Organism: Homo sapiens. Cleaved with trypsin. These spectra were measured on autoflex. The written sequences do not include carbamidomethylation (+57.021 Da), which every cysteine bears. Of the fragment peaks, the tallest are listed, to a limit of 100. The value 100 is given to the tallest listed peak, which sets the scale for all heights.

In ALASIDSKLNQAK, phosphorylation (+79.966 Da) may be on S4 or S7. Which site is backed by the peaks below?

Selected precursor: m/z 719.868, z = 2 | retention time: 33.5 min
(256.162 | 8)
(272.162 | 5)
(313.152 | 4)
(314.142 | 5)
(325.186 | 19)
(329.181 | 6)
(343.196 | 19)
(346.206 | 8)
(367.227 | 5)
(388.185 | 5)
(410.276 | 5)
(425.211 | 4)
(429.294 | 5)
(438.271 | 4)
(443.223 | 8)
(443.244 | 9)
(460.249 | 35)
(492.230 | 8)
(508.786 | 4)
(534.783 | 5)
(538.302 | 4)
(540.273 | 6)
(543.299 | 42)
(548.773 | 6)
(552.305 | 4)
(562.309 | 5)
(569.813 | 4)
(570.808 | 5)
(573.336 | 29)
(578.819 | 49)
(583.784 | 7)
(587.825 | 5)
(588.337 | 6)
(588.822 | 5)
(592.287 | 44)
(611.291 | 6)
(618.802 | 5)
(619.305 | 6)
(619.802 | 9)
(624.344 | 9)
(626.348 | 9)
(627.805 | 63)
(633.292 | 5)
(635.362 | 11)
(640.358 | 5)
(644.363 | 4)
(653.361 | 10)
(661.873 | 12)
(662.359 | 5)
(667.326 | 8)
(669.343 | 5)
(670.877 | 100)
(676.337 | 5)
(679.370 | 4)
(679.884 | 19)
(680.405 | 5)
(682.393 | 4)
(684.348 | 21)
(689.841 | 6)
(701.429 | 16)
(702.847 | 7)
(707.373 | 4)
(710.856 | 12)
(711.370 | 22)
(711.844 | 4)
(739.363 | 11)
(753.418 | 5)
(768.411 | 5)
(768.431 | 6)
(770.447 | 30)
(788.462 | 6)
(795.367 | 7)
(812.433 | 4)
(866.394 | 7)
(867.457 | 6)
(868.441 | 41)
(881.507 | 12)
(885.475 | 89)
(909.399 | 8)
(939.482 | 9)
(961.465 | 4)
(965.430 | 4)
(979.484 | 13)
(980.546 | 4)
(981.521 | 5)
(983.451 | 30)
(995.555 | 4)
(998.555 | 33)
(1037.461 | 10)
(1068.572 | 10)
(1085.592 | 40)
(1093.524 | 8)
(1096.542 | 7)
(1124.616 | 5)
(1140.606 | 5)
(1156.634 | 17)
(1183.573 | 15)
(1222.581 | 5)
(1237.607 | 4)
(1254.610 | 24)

S7 accounts for b4 at 343.196, y8^2 at 492.230 and y8 at 983.451, which S4 cannot do. ALASIDS[Phospho]KLNQAK, with S7 as the site.

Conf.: 99%
What each peak is: 670.88 is p-H3PO4^2, 885.48 is y8-H3PO4, 627.81 is y11^2, 578.82 is y11-H3PO4^2, 592.29 is y10^2, 543.30 is y10-H3PO4^2, 1085.59 is y10-H3PO4, 460.25 is y4, 998.56 is y9-H3PO4, 983.45 is y8, 770.45 is y7-H3PO4, 573.34 is y5, 1254.61 is y11, 684.35 is y12^2, 325.19 is b4-H2O, 343.20 is b4, 1156.63 is y11-H3PO4, 701.43 is y6, 1183.57 is y10, 979.48 is b9, 881.51 is b9-H3PO4, 710.86 is p-H2O^2, 635.36 is y12-H3PO4^2, 443.24 is y8-H3PO4^2, 443.22 is y4-NH3, 256.16 is b3, 346.21 is y3, 492.23 is y8^2, 1093.52 is b10, 1096.54 is y9, 866.39 is b8, 329.18 is y3-NH3, 768.43 is b8-H3PO4, 611.29 is b11^2, 548.77 is y9^2, 619.31 is y11-H2O^2 M+1, 618.80 is y11-H2O^2, 272.16 is int LAS, 314.14 is int NQA, 562.31 is b11-H3PO4^2, 995.56 is b10-H3PO4, 961.47 is b9-H2O, 965.43 is y8-H2O, 438.27 is b5-H2O